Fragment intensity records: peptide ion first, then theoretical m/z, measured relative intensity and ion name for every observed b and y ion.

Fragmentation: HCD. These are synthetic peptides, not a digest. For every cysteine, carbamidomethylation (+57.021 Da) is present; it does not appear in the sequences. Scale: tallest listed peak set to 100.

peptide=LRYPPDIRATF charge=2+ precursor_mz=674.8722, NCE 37
166.086	30 [y1]
267.134	14 [y2]
270.192	32 [b2]
410.222	4 [y7(2+)]
433.256	14 [b3]
458.748	13 [y8(2+)]
494.272	3 [y4]
506.290	4 [b8(2+)]
530.309	3 [b4]
592.333	4 [b10(2+)]
607.356	99 [y5]
722.383	5 [y6]
742.388	100 [b6]
819.436	17 [y7]
855.472	6 [b7]
916.489	32 [y8]
1079.552	19 [y9]

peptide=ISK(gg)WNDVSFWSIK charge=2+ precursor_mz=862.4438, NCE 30
147.113	21 [y1]
201.123	5 [b2]
260.197	16 [y2]
347.229	43 [y3]
443.261	27 [b3]
533.308	34 [y4]
629.341	10 [b4]
680.377	17 [y5]
743.383	4 [b5]
762.386	38 [y11(2+)]
767.409	51 [y6]
805.902	33 [y12(2+)]
858.410	4 [b6]
866.477	31 [y7]
957.479	5 [b7]
981.504	35 [y8]
1044.511	3 [b8]
1095.547	82 [y9]
1191.579	4 [b9]
1281.626	100 [y10]
1523.764	5 [y11]
1610.796	3 [y12]

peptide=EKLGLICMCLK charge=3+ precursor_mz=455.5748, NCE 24
147.113	5 [y1]
258.145	3 [b2]
260.197	5 [y2]
276.138	2 [y4(2+)]
356.153	24 [y5(2+)]
371.229	5 [b3]
412.695	10 [y6(2+)]
420.228	16 [y3]
428.250	1 [b4]
541.334	14 [b5]
551.268	39 [y4]
553.264	2 [b9(2+)]
618.337	3 [y10(2+)]
654.419	2 [b6]
711.299	100 [y5]
824.383	9 [y6]

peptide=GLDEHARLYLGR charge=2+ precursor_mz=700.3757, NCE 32
171.113	5 [b2]
232.140	7 [y2]
286.140	5 [b3]
345.224	4 [y3]
390.193	3 [b7(2+)]
424.759	1 [y7(2+)]
446.735	4 [b8(2+)]
493.288	37 [y8(2+)]
508.288	6 [y4]
528.267	10 [b9(2+)]
552.241	7 [b5]
557.809	100 [y9(2+)]
584.809	5 [b10(2+)]
613.320	2 [b11(2+)]
615.323	7 [y10(2+)]
621.372	10 [y5]
623.278	5 [b6]
671.865	1 [y11(2+)]
779.379	5 [b7]
892.464	3 [b8]
1055.527	5 [b9]
1168.611	3 [b10]
1225.632	10 [b11]

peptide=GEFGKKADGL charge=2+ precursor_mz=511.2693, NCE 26
132.102	3 [y1]
187.071	24 [b2]
189.123	8 [y2]
304.150	3 [y3]
324.179	1 [b6(2+)]
334.140	5 [b3]
344.703	3 [y7(2+)]
391.161	2 [b4]
417.211	22 [b8(2+)]
418.237	100 [y8(2+)]
445.722	4 [b9(2+)]
482.759	7 [y9(2+)]
503.282	9 [y5]
519.256	1 [b5]
631.377	7 [y6]
647.351	7 [b6]
688.399	36 [y7]
718.388	7 [b7]
833.415	9 [b8]
835.467	33 [y8]
890.437	3 [b9]

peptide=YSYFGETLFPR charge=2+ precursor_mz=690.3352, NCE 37
175.119	8 [y1]
251.103	23 [b2]
272.172	25 [y2]
414.166	2 [b3]
419.240	16 [y3]
532.324	12 [y4]
633.372	34 [y5]
762.414	12 [y6]
819.436	100 [y7]
966.504	76 [y8]
1129.568	25 [y9]
1216.600	18 [y10]

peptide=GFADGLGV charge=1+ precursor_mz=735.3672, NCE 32
175.108	31 [y2]
205.097	70 [b2]
276.134	45 [b3]
288.192	10 [y3]
391.161	100 [b4]
448.183	68 [b5]
561.267	47 [b6]
618.288	12 [b7]

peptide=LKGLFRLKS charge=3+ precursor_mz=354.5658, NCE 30
106.050	39 [y1]
234.145	13 [y2]
242.186	20 [b2]
299.208	7 [b3]
325.703	9 [y5(2+)]
358.234	8 [b6(2+)]
382.245	11 [y6(2+)]
410.756	52 [y7(2+)]
412.292	4 [b4]
474.803	74 [y8(2+)]
503.330	13 [y4]
650.398	93 [y5]
715.461	69 [b6]
763.482	24 [y6]
820.504	100 [y7]

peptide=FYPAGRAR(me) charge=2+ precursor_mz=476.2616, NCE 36
189.135	20 [y1]
260.172	1 [y2]
272.669	1 [y5(2+)]
311.139	6 [b2]
321.196	100 [y6(2+)]
402.727	24 [y7(2+)]
473.294	4 [y4]
544.331	7 [y5]
641.384	40 [y6]
692.352	7 [b6]
804.448	5 [y7]

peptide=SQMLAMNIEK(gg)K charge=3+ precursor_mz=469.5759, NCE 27
147.113	13 [y1]
216.098	100 [b2]
259.650	3 [y3(2+)]
347.138	30 [b3]
373.214	16 [y5(2+)]
389.251	42 [y2]
438.734	6 [y6(2+)]
460.222	16 [b4]
474.253	11 [y7(2+)]
518.293	92 [y3]
530.795	13 [y8(2+)]
531.260	40 [b5]
596.315	19 [y9(2+)]
631.377	54 [y4]
662.300	14 [b6]
745.420	63 [y5]
776.343	9 [b7]
876.461	27 [y6]
947.498	49 [y7]
1060.582	6 [y8]

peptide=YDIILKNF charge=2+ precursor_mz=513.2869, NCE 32
166.086	100 [y1]
279.098	83 [b2]
280.129	20 [y2]
392.182	35 [b3]
408.224	56 [y3]
505.266	10 [b4]
521.308	57 [y4]
634.392	28 [y5]
747.476	19 [y6]
862.503	19 [y7]